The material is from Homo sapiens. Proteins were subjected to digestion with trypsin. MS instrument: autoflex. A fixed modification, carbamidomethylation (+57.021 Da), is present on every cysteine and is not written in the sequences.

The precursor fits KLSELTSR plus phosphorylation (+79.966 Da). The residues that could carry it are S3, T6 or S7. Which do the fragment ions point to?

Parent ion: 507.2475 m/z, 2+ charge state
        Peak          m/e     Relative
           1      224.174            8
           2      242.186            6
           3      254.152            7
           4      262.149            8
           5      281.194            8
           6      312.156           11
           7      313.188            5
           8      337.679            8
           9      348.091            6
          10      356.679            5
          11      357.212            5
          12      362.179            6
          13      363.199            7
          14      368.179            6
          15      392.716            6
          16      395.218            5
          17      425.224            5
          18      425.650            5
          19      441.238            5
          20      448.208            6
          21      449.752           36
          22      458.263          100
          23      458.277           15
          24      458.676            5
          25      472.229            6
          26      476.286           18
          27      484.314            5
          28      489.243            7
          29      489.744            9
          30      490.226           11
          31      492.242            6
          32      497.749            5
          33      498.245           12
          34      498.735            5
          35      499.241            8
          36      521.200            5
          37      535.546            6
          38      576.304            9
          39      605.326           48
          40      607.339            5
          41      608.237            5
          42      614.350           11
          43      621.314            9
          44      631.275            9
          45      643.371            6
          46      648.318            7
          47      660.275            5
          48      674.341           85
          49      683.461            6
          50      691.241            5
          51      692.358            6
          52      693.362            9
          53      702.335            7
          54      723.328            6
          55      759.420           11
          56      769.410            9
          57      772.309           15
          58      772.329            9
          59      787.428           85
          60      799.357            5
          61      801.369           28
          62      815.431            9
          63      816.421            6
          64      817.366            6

The modification lies on S3, hence KLS(+79.97)ELTSR. The signal assigned to y3 at 363.199, y4 at 476.286 and y5 at 605.326 is compatible with S3 and not with T6. The observation of y2 at 262.149, y4 at 476.286 and y5 at 605.326 is consistent with S3 and inconsistent with S7.

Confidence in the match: confident, 99%
Interpreted peaks: y2 at 262.149; y3 at 363.199; y4 at 476.286; y5 at 605.326; y6 at 772.329; b2 at 242.186; y4-H2O at 458.277; y6-H3PO4 at 674.341; y6-H3PO4++ at 337.679; y7-H3PO4 at 787.428; b2-H2O at 224.174; b4-NH3 at 521.200; precursor-H3PO4++ at 458.263; precursor-H2O++ at 498.245; precursor-NH3++ at 498.735